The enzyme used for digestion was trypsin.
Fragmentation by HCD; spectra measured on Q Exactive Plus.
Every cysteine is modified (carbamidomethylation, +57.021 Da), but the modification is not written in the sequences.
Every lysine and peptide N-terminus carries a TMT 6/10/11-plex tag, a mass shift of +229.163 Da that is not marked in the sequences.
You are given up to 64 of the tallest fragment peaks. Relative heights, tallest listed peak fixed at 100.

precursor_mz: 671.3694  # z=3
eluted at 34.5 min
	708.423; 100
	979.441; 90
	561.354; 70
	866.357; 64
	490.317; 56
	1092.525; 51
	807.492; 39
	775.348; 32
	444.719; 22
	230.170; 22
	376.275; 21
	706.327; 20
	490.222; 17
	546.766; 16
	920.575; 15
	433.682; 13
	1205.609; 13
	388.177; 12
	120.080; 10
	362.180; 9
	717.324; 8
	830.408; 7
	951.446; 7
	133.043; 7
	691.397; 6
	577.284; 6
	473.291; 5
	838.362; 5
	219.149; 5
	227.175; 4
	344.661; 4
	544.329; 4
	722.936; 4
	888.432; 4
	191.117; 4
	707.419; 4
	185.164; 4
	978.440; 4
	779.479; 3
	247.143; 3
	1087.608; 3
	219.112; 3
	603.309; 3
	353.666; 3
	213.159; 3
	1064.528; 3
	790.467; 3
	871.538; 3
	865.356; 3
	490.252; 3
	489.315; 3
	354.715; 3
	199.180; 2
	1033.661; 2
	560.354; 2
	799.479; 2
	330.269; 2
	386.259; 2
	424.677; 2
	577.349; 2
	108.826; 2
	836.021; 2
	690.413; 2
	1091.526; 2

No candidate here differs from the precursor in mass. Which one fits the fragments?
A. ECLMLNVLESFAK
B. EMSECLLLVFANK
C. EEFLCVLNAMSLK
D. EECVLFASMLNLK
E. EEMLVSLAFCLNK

Candidate B, EMSECLLLVFANK. b and y ions matched: 1 for A, 15 for B, 2 for C, 1 for D and 2 for E.

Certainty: high
Assignments:
| m/z | ion |
|---|---|
| 376.28 | y1 |
| 490.32 | y2 |
| 561.35 | y3 |
| 708.42 | y4 |
| 354.72 | y4²⁺ |
| 807.49 | y5 |
| 920.58 | y6 |
| 1033.66 | y7 |
| 490.25 | b2 |
| 577.28 | b3 |
| 706.33 | b4 |
| 866.36 | b5 |
| 979.44 | b6 |
| 1092.53 | b7 |
| 1205.61 | b8 |
| 473.29 | y2-NH3 |
| 544.33 | y3-NH3 |
| 690.41 | y4-H2O |
| 691.40 | y4-NH3 |
| 790.47 | y5-NH3 |
| 838.36 | a5 |
| 951.45 | a6 |
| 1064.53 | a7 |
| 185.16 | internal LV-CO |
| 191.12 | internal FA-CO |
| 199.18 | internal LL-CO |
| 213.16 | internal LV |
| 219.11 | internal FA |
| 219.15 | internal VF-CO |
| 227.18 | internal LL |
| 247.14 | internal VF |
| 120.08 | imm(F) |
| 133.04 | imm(C(cam)) |
| 230.17 | cleaved tag |